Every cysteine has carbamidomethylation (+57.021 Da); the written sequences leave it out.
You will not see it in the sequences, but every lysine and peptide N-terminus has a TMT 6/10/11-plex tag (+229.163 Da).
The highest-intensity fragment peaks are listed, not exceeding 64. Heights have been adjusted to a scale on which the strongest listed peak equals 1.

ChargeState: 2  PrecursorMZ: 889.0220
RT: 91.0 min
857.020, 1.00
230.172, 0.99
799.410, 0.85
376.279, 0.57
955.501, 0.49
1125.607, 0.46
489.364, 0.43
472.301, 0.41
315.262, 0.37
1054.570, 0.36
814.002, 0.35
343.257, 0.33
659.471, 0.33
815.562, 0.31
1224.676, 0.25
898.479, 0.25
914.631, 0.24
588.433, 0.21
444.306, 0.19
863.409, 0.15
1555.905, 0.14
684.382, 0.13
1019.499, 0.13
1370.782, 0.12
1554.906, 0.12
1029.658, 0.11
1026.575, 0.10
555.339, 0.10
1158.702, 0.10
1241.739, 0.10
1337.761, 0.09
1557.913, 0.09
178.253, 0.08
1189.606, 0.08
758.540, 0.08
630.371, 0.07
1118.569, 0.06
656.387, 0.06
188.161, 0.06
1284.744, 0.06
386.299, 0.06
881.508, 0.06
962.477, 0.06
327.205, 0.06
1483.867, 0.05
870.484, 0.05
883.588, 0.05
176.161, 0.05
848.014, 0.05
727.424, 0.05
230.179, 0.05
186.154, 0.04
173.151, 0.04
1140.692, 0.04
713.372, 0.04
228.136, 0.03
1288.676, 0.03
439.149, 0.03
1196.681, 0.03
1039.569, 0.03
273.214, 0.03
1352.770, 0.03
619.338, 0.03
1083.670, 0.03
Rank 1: IEM[+15.9949]EDVGVAVIK
P(correct): 99%
Runners-up: none
Modifications: oxidation on M3
Error: +10.4 ppm
Backbone bonds with an ion: 11 of 11
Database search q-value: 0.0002
Protein match: Oxidoreductase domain protein (Dhaf_4503, B8FWK6)
Taxon: Desulfitobacterium hafniense
Neutral mass: 1776.029 Da
Order not shown by the fragments: none
Interpreted peaks:
857.020 prec-CH4SO²⁺
230.172 cleaved tag
799.410 b5-CH4SO
376.279 y1
955.501 b7-CH4SO
1125.607 b9-CH4SO
489.364 y2
472.301 b2
315.262 a1
1054.570 b8-CH4SO
343.257 b1
659.471 y4
815.562 y6
1224.676 b10-CH4SO
898.479 b6-CH4SO
914.631 y7
588.433 y3
444.306 a2
863.409 b5
684.382 b4-CH4SO
1019.499 b7
1370.782 y11-CH4SO
1029.658 y8
555.339 b3-CH4SO
1158.702 y9
1241.739 y10-CH4SO
1337.761 b11-CH4SO
1189.606 b9
758.540 y5
1118.569 b8
962.477 b6
327.205 VGVA internal
1140.692 y9-H2O
228.136 GVA internal
1288.676 b10
619.338 b3

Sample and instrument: Sample from Desulfitobacterium hafniense DCB-2. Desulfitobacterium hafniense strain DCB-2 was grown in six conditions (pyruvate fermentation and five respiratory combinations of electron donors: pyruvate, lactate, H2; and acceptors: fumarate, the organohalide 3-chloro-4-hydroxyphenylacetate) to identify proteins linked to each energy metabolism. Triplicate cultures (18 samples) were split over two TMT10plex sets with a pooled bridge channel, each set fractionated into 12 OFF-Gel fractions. Proteolytic enzyme: trypsin. Peptides were fragmented with HCD and the spectra were recorded on Orbitrap Fusion Lumos.